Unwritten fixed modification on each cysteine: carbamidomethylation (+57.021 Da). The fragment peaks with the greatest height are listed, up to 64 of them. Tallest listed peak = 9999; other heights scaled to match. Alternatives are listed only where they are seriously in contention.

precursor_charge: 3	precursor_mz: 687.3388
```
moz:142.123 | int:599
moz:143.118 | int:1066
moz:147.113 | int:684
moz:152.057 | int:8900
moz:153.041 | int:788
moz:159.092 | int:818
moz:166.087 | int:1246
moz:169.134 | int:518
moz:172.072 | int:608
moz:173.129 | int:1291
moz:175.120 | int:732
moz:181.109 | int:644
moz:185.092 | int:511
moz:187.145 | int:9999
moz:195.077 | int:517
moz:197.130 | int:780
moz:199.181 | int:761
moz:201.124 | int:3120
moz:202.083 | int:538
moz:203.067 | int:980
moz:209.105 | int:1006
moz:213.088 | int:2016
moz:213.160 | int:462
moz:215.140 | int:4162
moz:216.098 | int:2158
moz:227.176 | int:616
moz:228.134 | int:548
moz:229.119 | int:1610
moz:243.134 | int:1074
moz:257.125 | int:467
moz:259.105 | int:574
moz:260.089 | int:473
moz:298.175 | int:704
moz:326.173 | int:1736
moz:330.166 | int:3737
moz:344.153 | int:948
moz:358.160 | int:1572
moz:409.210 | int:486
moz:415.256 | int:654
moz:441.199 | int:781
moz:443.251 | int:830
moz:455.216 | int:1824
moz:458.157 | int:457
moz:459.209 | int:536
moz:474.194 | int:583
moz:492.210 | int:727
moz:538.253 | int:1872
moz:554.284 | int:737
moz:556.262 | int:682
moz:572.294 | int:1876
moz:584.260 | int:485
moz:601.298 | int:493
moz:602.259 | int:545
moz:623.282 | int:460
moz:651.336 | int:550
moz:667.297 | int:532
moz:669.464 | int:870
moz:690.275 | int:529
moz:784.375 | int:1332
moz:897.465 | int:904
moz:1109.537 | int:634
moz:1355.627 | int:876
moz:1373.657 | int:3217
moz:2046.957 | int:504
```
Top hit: TIDIEPDIETLLSQQSGNS
Estimated confidence: very likely, 90%
Formula: C86H142N22O36
Calculated monoisotopic mass: 2058.9957 Da
Precursor mass error: -0.6 ppm
From protein: Glutathione peroxidase 1 (Gpx1, P11352)
Organism: Mus musculus
Neutral mass: 2058.995 Da
Ions assigned:
172.072 internal GN
173.129 internal LS-CO
185.092 internal PD-CO
187.145 a2
197.130 b2-H2O
199.181 internal LL-CO
201.124 internal LS
202.083 y2-H2O
203.067 y2-NH3
213.088 internal PD
215.140 b2
216.098 internal SQ
227.176 internal LL
229.119 internal ID
243.134 internal IE
257.125 internal QQ
259.105 y3-H2O
260.089 y3-NH3
326.173 internal PDI
330.166 b3
358.160 internal DIE
415.256 a4
443.251 b4
455.216 internal DIEP
459.209 internal DIET
474.194 y5-H2O
492.210 y5
554.284 b5-H2O
556.262 internal PDIET
572.294 b5
602.259 y6-H2O
651.336 b6-H2O
690.275 y7-NH3
784.375 b7
897.465 b8
1109.537 b10-H2O
1373.657 y13-H2O

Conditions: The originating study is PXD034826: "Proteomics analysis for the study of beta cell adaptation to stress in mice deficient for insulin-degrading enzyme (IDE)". Organism(s): Mus musculus. Islets (~100 per mouse) lysed in RIPA, ethanol-precipitated, reduced/alkylated (TCEP/CAA), trypsin digested; nanoLC on 50 cm C18 column, 180 min gradient, Q Exactive Plus, top-10 data-dependent HCD, triplicate injections. Sample conditions: strain: NOD; material: pancreatic islets. The protein sample was treated with trypsin for digestion. Processing: isotope clusters collapsed and converted to charge 1; other peaks left as measured.